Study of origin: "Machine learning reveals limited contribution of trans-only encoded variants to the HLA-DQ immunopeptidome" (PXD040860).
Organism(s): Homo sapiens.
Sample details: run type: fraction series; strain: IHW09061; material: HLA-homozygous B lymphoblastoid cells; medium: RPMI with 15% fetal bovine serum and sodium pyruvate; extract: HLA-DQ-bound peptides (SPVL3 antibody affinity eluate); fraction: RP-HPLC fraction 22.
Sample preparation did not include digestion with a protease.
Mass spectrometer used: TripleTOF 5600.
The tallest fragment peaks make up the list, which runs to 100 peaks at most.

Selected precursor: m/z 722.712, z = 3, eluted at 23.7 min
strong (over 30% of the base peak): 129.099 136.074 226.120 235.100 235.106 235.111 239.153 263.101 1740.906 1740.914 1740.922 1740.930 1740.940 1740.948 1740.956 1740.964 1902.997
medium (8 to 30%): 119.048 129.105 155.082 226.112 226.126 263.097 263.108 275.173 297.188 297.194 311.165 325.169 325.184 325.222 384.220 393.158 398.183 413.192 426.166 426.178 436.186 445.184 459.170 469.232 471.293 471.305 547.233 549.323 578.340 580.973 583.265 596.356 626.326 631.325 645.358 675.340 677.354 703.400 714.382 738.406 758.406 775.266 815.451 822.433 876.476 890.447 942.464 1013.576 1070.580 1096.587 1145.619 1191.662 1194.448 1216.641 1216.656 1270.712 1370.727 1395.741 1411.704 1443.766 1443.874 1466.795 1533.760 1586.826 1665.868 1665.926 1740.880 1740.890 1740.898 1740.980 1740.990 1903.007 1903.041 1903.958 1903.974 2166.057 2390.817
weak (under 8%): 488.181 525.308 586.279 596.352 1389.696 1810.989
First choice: DFYPGAVTVAWKADSSPVKAG (0.99)
Modified residues: none | Chemical formula: C100H148N24O30 | Share of listed intensity explained: 26% | Cleavages seen: 10 of 20 | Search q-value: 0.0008 | Stretches of unproven order: D1-F2, V7-V9, W11-D14, P17-V18, K19-G21
Ions assigned: 136.074 imm. Y, 226.120 int(PGA), 235.106 a_2, 263.101 b_2, 275.173 y_3, 325.184 int(PGAV), 325.222 int(PVK), 398.183 a_3, 426.166 b_3, 471.293 y_5, 525.308 int(PGAVTV), 580.973 y_18³⁺, 645.358 y_7, 758.406 y_15²⁺, 822.433 y_17²⁺, 942.464 y_10-NH3, 1145.619 y_11, 1216.641 y_12, 1389.696 b_13-NH3, 1586.826 y_16, 1740.930 y_18, 1903.974 y_19